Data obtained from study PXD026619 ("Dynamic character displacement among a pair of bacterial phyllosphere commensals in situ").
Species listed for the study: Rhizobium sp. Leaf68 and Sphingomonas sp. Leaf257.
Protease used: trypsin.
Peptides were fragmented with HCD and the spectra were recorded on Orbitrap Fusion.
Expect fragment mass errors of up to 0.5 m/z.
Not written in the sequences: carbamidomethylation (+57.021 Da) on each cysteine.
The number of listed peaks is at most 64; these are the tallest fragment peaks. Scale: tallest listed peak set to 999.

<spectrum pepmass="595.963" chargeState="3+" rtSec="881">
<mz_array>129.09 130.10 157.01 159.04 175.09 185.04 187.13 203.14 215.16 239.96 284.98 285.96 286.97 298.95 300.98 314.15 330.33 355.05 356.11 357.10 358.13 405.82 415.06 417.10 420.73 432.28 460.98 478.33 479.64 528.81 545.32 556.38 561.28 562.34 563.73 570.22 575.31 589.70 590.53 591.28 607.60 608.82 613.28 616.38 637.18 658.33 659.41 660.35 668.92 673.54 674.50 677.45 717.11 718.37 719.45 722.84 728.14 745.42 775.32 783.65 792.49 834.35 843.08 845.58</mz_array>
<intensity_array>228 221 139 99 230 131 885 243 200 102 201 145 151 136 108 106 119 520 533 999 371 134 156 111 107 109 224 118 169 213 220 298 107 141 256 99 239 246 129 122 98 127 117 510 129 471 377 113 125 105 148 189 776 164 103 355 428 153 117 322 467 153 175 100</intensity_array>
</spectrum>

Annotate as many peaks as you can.
* 432.28 = y3
* 545.32 = y4
* 616.38 = y5
* 845.58 = y7
* 608.82 = y10(2+)
* 677.45 = y11(2+)
* 728.14 = y12(2+)
* 792.49 = y13(2+)
* 843.08 = y14(2+)
* 203.14 = b2
* 570.22 = b5
* 129.09 = y1-H2O
* 185.04 = b2-H2O
* 314.15 = b3-H2O
* 175.09 = a2

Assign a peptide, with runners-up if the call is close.
TTETHQDQQTALREK
Confidence in the match: very strong

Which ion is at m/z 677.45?
Identity of m/z 677.45: y11(2+) - the last 11 residues (HQDQQTALREK), charge 2+.